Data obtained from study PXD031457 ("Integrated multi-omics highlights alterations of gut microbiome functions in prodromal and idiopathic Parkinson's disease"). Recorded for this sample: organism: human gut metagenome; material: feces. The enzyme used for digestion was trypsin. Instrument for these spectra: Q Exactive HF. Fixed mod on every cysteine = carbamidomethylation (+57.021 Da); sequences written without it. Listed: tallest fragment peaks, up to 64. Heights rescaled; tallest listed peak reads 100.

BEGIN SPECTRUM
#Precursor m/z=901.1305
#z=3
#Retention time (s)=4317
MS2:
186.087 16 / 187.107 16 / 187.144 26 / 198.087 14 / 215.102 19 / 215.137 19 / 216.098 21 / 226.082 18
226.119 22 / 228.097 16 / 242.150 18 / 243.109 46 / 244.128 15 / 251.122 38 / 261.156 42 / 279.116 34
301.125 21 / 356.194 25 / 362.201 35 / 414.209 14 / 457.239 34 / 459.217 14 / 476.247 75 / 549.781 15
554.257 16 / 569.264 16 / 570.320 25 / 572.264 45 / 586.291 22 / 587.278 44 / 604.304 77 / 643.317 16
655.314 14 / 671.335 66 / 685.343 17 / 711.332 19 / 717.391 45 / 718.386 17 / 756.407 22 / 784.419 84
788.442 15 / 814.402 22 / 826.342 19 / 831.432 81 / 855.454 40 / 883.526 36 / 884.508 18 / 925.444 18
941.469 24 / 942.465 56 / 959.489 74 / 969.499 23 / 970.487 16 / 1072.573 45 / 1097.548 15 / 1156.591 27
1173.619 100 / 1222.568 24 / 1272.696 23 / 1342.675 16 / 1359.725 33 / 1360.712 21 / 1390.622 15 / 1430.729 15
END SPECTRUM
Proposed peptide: VDNKDVIANQSSASVTLQNIQNTNK
Match probability: 99%
Other candidates: nothing close
Modified residues: none
Elemental formula: C111H189N35O43
Calculated monoisotopic mass: 2700.3678 Da
Explained intensity: 73%
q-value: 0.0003
Neutral mass: 2700.370 Da
Order taken from the database: V1-D2, N3-K4, S11-A13, N24-K25
Fragment ions: {"186.09": "AN internal", "187.11": "a2", "187.14": "TL-CO internal", "198.09": "QS-H2O internal", "215.10": "b2", "215.14": "TL internal", "216.10": "QS internal", "242.15": "LQ internal", "243.11": "NQ internal", "244.13": "y2-NH3", "261.16": "y2", "356.19": "LQN internal", "362.20": "y3", "457.24": "b4", "459.22": "y4-NH3", "476.25": "y4", "554.26": "b5-H2O", "572.26": "b5", "586.29": "y5-H2O", "587.28": "y5-NH3", "604.30": "y5", "671.34": "b6", "717.39": "y6", "784.42": "b7", "814.40": "y7-NH3", "831.43": "y7", "855.45": "b8", "941.47": "y8-H2O", "942.47": "y8-NH3", "959.49": "y8", "969.50": "b9", "1072.57": "y9", "1097.55": "b10", "1156.59": "y10-NH3", "1173.62": "y10", "1272.70": "y11", "1342.68": "b13", "1359.73": "y12"}